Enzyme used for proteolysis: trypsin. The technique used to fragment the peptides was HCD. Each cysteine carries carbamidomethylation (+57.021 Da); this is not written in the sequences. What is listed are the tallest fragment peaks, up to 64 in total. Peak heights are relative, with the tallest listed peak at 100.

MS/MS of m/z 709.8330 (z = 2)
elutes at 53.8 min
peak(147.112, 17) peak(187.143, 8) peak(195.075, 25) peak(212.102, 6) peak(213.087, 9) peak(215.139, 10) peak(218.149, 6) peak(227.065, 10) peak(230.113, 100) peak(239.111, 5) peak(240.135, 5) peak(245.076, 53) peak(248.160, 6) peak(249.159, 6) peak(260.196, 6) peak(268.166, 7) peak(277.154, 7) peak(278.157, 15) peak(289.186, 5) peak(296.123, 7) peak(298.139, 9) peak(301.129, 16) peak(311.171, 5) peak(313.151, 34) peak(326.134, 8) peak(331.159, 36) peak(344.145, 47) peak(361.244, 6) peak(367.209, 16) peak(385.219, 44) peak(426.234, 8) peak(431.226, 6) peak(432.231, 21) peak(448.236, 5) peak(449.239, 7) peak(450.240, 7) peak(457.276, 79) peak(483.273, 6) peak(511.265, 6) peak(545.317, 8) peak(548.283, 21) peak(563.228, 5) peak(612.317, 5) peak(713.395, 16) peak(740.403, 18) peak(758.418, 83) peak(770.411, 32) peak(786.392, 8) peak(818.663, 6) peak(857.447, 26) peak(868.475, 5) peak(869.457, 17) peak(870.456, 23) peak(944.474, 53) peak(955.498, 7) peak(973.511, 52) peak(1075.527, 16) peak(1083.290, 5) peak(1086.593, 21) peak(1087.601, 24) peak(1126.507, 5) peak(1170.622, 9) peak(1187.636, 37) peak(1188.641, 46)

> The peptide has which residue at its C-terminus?
Lysine (K).

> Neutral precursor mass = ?
From (m/z − 1.00728) × 2 we get 1417.651 Da.

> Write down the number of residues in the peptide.
It has 16 residues.

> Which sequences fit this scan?
EDVMSSGGGAAPAAAK, probability 0.99

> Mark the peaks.
147.112	y1
218.149	y2
289.186	y3
457.276	y5
713.395	y9
770.411	y10
857.447	y11
944.474	y12
1075.527	y13
245.076	b2
344.145	b3
227.065	b2-H2O
326.134	b3-H2O
240.135	int AAP
311.171	int AAPA
Likely co-fragmented peptide: TQTLSQPLYHTK [z=2] - b2 230.113, y2 248.160, b3 331.159, y3 385.219, y4 548.283, y6 758.418, y8 973.511, y9 1086.593, y10 1187.636